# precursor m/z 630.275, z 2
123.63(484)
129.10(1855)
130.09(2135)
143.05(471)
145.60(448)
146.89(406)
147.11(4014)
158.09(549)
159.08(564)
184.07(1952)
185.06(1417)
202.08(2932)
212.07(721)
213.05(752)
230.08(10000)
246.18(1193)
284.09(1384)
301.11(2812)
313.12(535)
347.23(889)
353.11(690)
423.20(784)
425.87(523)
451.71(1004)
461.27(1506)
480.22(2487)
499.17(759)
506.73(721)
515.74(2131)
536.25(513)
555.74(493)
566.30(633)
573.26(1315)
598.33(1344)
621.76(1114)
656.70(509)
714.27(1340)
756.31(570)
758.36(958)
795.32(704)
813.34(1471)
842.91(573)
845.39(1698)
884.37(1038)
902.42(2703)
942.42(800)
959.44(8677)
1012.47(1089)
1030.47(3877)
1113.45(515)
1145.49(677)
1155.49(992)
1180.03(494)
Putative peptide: NDAGGSC[+57.0215]HNTVK
Assignment confidence: high, 99%
Not ruled out: n/a
Calculated mass: 1258.5360 Da
Bonds covered: 11 of 11
Peptide ends: one end was not made by the enzyme
Residues the ladder does not order: none
Peak assignments: 147.11 y1, 246.18 y2, 347.23 y3, 461.27 y4, 598.33 y5, 758.36 y6, 845.39 y7, 423.20 y7 2+, 902.42 y8, 451.71 y8 2+, 959.44 y9, 480.22 y9 2+, 1030.47 y10, 515.74 y10 2+, 1145.49 y11, 573.26 y11 2+, 230.08 b2, 301.11 b3, 129.10 y1-H2O, 130.09 y1-NH3, 942.42 y9-NH3, 1012.47 y10-H2O, 506.73 y10-H2O 2+, 212.07 b2-H2O, 213.05 b2-NH3, 284.09 b3-NH3, 499.17 b10-NH3 2+, 202.08 a2, 621.76 parent-NH3 2+

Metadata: Proteins were cut into peptides with trypsin. Spectra were recorded on Orbitrap Exploris 480 using HCD fragmentation.